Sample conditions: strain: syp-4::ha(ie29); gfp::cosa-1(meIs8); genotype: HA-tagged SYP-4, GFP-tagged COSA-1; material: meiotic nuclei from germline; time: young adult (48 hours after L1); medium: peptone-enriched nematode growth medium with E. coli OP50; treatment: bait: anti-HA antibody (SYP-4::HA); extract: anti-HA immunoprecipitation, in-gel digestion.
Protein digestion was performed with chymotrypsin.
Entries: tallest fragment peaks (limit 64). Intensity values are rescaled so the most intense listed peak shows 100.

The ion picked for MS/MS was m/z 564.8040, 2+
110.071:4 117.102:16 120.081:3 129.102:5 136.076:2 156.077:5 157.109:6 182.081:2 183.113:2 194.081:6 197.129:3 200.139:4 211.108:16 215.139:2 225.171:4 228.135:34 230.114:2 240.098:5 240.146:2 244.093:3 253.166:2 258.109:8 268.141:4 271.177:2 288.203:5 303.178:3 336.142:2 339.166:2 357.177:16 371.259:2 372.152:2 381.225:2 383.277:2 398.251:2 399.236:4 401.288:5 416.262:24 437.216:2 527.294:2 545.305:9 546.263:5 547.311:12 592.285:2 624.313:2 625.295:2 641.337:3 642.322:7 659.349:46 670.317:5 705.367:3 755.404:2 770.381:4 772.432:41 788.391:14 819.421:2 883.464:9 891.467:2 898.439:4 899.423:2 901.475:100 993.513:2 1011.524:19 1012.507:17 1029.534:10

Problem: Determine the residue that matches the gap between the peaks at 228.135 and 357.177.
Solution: The gap is 129.042, which matches glutamate (E), residue mass 129.043.

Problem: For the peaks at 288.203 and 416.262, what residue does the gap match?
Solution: The peaks are 128.059 apart, matching glutamine (Q) with residue mass 128.059.

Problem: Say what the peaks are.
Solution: y2 = 288.20; y3 = 416.26; y4 = 545.31; y5 = 659.35; y6 = 772.43; y7 = 901.48; y8 = 1029.53; b2 = 228.14; b3 = 357.18; y2-17 = 271.18; y3-18 = 398.25; y3-17 = 399.24; y4-18 = 527.29; y5-18 = 641.34; y5-17 = 642.32; y6-17 = 755.40; y7-18 = 883.46; y8-18 = 1011.52; y8-17 = 1012.51; b2-17 = 211.11; b3-18 = 339.17; a2 = 200.14; int. QE-28 = 230.11; int. QE-18 = 240.10; int. NE = 244.09; int. QE = 258.11; int. NEQ = 372.15

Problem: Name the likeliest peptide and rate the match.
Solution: VQEINEQRL [99%]

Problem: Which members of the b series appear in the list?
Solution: b2 and b3.

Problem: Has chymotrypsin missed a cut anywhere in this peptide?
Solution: No missed cleavages.

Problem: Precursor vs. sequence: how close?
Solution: theoretical_mz=564.8040; error=0.0 ppm.